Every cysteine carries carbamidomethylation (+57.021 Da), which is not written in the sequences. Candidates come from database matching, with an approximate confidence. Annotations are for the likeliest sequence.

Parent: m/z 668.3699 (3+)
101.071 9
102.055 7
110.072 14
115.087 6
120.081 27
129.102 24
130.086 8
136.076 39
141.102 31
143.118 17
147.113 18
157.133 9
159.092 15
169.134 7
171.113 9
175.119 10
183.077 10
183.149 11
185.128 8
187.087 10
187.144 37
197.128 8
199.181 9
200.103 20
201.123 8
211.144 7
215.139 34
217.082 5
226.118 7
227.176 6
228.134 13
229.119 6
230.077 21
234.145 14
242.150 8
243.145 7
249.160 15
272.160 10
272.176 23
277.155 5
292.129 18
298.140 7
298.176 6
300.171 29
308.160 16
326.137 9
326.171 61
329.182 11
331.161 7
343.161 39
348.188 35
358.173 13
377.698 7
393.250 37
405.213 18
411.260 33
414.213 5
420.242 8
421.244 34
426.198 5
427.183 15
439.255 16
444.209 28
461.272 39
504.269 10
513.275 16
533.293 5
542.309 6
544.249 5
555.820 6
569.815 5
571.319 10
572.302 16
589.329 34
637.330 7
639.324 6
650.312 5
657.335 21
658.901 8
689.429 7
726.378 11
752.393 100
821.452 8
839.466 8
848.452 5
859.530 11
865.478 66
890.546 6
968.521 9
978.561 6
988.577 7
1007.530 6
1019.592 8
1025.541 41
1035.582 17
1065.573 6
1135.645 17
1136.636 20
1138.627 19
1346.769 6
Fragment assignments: 147.113 y(1) +K; 234.145 y(2) +S; 348.188 y(3) +N; 461.272 y(4) +I; 589.329 y(5) +Q; 752.393 y(6) +Y; 865.478 y(7) +L; 978.561 y(8) +I; 1035.582 y(9) +G; 1136.636 y(10) +T; 1346.769 y(12) +PL; 300.171 b(2) +LW; 414.213 b(3) +N; 542.309 b(4) +K; 657.335 b(5) +D; 377.698 b(6) 2+ +P; 968.521 b(8) +LT; 1025.541 b(9) +G; 513.275 b(9) 2+; 1138.627 b(10) +I; 569.815 b(10) 2+; 129.102 y(1)-H2O; 130.086 y(1)-NH3; 331.161 y(3)-NH3; 571.319 y(5)-H2O; 572.302 y(5)-NH3; 848.452 y(7)-NH3; 639.324 b(5)-H2O; 1007.530 b(9)-H2O; 504.269 b(9)-H2O 2+; 272.176 a(2); 143.118 internal-GI-CO; 171.113 internal-GI; 183.149 internal-PL-CO; 187.144 internal-LT-CO; 197.128 internal-LT-H2O; 199.181 internal-IL-CO; 211.144 internal-PL; 215.139 internal-LT; 227.176 internal-IL; 228.134 internal-IN; 242.150 internal-QI; 243.145 internal-NK; 249.160 internal-LY-CO; 272.160 internal-LTG; 277.155 internal-LY; 292.129 internal-YQ; 326.171 internal-DPL; 358.173 internal-NKD; 405.213 internal-LYQ; 544.249 internal-WNKD; 101.071 imm(Q); 136.076 imm(Y); 159.092 imm(W)
First choice: LWNKDPLTGILYQINSK
ID confidence: 0.99
Chemical formula: C93H147N23O26
Calculated mass: 2002.0888 Da
Share of listed intensity explained: 63%
Bond coverage: 15 of 16
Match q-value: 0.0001
Protein match: Macrophage mannose receptor 1 (Mrc1, Q61830)
Organism: Mus musculus
Observed mass: 2002.088 Da
Residues the ladder does not order: L1-W2

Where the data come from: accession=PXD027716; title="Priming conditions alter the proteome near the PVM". Sample: Mus musculus. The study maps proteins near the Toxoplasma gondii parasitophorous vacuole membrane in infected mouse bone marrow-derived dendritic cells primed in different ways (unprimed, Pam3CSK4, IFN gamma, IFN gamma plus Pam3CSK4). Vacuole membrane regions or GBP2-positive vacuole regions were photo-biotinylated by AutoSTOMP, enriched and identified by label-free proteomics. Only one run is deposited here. The sample: strain: T. gondii ME49 expressing GFP and luciferase; material: bone marrow-derived dendritic cells; treatment: Toxoplasma gondii infection; time: 2 h post-infection. The proteins underwent trypsin digestion. How were the spectra acquired? On Q Exactive HF, using HCD.